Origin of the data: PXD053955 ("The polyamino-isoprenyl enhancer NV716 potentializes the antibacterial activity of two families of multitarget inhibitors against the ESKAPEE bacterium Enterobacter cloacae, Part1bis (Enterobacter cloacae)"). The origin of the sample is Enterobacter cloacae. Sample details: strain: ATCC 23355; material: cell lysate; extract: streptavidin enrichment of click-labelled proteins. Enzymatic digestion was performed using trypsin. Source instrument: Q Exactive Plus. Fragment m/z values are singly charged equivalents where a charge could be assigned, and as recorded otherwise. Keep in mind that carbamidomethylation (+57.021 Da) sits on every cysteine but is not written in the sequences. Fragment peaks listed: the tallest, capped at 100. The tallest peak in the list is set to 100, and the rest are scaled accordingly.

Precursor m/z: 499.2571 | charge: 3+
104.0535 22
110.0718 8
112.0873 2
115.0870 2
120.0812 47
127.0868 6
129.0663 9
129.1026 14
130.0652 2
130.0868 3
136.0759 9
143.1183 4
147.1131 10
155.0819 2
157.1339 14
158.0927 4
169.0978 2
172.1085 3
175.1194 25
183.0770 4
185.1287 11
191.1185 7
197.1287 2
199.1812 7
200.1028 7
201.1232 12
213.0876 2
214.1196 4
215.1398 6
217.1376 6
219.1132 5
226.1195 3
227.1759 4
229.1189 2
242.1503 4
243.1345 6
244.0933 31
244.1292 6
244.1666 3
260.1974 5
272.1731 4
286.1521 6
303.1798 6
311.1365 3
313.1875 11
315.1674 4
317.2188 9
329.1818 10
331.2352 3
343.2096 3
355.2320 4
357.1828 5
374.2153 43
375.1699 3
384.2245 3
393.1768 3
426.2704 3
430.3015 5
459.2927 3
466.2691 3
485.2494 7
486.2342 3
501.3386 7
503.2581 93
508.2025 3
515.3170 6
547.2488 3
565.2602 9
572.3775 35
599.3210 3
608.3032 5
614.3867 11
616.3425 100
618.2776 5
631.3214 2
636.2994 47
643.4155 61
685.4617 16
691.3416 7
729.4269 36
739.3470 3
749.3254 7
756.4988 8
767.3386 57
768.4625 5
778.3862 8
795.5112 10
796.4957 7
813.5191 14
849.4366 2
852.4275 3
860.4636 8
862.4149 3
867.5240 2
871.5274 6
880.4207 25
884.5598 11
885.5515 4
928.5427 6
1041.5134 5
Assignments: 175.12 -> y(1) +R, 303.18 -> y(2) +Q, 374.22 -> y(3) +A, 503.26 -> y(4) +E, 616.34 -> y(5) +L, 729.43 -> y(6) +L, 860.46 -> y(7) +M, 244.13 -> b(2) +KD, 565.26 -> b(5) +SSF, 636.30 -> b(6) +A, 767.34 -> b(7) +M, 880.42 -> b(8) +L, 158.09 -> y(1)-NH3, 286.15 -> y(2)-NH3, 485.25 -> y(4)-H2O, 486.23 -> y(4)-NH3, 599.32 -> y(5)-NH3, 226.12 -> b(2)-H2O, 547.25 -> b(5)-H2O, 749.33 -> b(7)-H2O, 375.17 -> b(7)-H2O(2+), 862.41 -> b(8)-H2O, 608.30 -> a(6), 739.35 -> a(7), 852.43 -> a(8), 172.11 -> int. AQ-CO, 191.12 -> int. FA-CO, 199.18 -> int. LL-CO, 200.10 -> int. AQ, 215.14 -> int. LE-CO, 219.11 -> int. FA, 227.18 -> int. LL, 243.13 -> int. LE, 393.18 -> int. SSFA, 104.05 -> Imm-M, 112.09 -> Imm-R-NH3, 120.08 -> Imm-F
Top hit: KDSSFAMLLEAQR, 0.99
Mods: none
Formula: C64H106N18O21S
Error: -0.4 ppm
Bond coverage: 9 of 12
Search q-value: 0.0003
Observed mass: 1494.749 Da
Order not fixed by the main ion series: K1-D2, S3-F5